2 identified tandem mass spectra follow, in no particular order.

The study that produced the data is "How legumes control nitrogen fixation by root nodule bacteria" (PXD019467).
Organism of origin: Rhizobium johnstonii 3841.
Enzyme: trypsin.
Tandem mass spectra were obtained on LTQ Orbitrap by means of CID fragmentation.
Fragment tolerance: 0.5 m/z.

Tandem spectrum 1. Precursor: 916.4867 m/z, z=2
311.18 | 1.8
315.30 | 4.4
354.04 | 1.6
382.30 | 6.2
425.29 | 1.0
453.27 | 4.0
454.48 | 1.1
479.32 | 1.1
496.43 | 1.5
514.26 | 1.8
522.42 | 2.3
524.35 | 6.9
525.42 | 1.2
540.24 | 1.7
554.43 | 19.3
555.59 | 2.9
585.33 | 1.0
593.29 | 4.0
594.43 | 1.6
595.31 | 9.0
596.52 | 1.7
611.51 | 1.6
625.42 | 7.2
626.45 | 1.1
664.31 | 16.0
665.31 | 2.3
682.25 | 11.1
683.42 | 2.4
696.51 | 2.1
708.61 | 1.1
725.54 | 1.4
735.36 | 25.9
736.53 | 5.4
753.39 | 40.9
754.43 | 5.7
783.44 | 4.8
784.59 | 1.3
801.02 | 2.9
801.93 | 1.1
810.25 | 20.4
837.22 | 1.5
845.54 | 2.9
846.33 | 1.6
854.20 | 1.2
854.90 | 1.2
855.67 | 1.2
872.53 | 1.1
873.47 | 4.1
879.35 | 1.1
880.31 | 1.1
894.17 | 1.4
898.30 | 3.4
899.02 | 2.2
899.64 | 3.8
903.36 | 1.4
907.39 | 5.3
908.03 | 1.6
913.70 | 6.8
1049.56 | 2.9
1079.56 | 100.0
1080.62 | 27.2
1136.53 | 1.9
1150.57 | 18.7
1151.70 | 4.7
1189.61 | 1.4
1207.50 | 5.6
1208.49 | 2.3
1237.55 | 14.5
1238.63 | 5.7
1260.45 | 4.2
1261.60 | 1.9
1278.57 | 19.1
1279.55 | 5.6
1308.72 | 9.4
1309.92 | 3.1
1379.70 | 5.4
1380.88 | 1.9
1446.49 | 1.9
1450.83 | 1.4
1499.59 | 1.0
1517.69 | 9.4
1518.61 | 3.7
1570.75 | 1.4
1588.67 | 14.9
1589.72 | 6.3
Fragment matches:
315.30	y3
382.30	b5
453.27	b6
524.35	b7
525.42	b7 13C
554.43	y6
555.59	y6 13C
595.31	b8
625.42	y7
626.45	y7 13C
664.31	b9-H2O
665.31	b9-H2O 13C
682.25	b9
683.42	b9 13C
696.51	y8
735.36	b10-H2O
736.53	b10-H2O 13C
753.39	b10
754.43	b10 13C
783.44	y9
784.59	y9 13C
810.25	y19^2+
845.54	y20^2+
907.39	parent-H2O^2+
1049.56	b13
1079.56	y12
1080.62	y12 13C
1150.57	y13
1151.70	y13 13C
1207.50	b15
1208.49	b15 13C
1237.55	y14
1238.63	y14 13C
1278.57	b16
1279.55	b16 13C
1308.72	y15
1379.70	y16
1380.88	y16 13C
1517.69	b19
1518.61	b19 13C
1588.67	b20
1589.72	b20 13C
ID: AAAPAAAASAPQASAAPAAAPK
Conf.: 99%

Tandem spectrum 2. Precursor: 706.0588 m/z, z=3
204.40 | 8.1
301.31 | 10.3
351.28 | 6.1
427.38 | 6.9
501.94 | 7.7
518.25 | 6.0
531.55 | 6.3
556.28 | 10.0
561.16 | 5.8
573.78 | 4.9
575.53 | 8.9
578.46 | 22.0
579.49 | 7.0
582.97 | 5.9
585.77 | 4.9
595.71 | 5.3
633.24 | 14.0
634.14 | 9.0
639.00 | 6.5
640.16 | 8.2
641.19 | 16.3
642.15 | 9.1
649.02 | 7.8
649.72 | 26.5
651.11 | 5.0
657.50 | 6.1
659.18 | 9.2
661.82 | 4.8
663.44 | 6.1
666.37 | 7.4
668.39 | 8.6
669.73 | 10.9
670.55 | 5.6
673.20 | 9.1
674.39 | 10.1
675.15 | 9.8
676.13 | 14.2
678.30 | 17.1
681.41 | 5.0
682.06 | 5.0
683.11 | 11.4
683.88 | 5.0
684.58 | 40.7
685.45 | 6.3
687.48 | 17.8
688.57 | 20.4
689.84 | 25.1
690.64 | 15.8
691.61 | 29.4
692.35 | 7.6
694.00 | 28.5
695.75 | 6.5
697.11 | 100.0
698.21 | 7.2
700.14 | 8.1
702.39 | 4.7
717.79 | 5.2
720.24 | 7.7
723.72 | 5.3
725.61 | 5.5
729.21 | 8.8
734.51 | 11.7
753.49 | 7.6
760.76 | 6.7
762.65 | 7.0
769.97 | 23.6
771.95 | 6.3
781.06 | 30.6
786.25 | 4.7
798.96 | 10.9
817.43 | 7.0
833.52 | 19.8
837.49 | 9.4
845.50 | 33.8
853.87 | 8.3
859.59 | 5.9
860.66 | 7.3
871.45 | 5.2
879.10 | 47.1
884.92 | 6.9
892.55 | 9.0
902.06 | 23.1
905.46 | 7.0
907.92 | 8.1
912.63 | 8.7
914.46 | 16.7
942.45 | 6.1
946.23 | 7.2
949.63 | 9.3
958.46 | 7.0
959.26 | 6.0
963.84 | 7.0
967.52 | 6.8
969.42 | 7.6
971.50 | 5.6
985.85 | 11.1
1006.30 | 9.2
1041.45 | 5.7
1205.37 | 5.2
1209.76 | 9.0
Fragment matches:
427.38	b4
556.28	b5
578.46	y6
579.49	y6 13C
678.30	b14^2+
682.06	y15^2+
734.51	b15^2+
762.65	y8
769.97	b16^2+
781.06	y17^2+
833.52	y9
845.50	y18^2+
879.10	b18^2+
902.06	y19^2+
914.46	b19^2+
985.85	b21^2+
ID: TVLIEPTSGNTGIALAFAAAAK
Conf.: 99%